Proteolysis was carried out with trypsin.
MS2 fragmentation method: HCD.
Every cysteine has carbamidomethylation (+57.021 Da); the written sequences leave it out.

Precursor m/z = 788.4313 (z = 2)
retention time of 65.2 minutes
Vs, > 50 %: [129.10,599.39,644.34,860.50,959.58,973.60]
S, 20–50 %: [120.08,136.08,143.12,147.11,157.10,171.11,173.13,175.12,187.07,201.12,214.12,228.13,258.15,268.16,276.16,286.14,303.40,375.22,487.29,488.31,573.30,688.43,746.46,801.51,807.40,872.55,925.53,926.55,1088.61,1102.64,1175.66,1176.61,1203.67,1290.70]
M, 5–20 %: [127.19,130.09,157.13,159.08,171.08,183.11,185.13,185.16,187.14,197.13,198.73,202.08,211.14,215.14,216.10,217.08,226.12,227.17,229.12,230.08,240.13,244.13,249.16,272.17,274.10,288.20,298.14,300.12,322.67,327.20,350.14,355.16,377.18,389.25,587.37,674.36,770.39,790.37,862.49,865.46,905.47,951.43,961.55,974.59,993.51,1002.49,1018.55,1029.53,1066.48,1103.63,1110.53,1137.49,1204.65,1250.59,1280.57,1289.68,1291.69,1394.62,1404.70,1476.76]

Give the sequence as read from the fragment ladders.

The uncharged mass of the precursor at m/z 788.4313 (2+) is 1574.848 Da.

y ladder, starting at 19.018 for water plus a proton, read from the C-terminus:
y1 147.11: +128.09 = K
y2 276.16: +129.05 = E
y3 375.22: +99.06 = V
y4 488.31: +113.09 = L/I
y5 587.37: +99.06 = V
y6 688.43: +101.06 = T
y7 801.51: +113.08 = L/I
y8 872.55: +71.04 = A
y9 973.60: +101.05 = T
y10 1102.64: +129.04 = E
y12 1290.70: +188.06 = a gap that may be G + M, or S + T (this step gives no order)
y 1476.76: +186.06 = a gap that may be W, or A + D, or E + G (this step gives no order)
Subtract the last y ion from the whole peptide (MH+): 99.10 = V

b series, read from the N-terminus, beginning at a proton (1.007):
b 157.10: +156.09 = a gap that may be R, or G + V (this step gives no order)
b 286.14: +129.04 = E

b 157.10 plus y 1476.76 differs from the neutral mass plus two protons by 57.00 = G

From these steps alone: VGE<188.06>ETALTVLVEK. L stands for leucine or isoleucine, which have the same mass.

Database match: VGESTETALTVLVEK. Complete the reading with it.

Gap 188.06 -> ST (188.080)
Its calculated mass is 1574.840 Da, and the precursor gives 1574.848.

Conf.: near certain, 99%
Peak identities: a2 = 129.10, y1-NH3 = 130.09, y1 = 147.11, b2 = 157.10, a3 = 258.15, int(GES) = 274.10, y2 = 276.16, b3 = 286.14, b4-H2O = 355.16, y3 = 375.22, y4 = 488.31, y5 = 587.37, y6 = 688.43, y7 = 801.51, y8 = 872.55, y9 = 973.60, y10 = 1102.64, y11 = 1203.67, y12 = 1290.70, y14 = 1476.76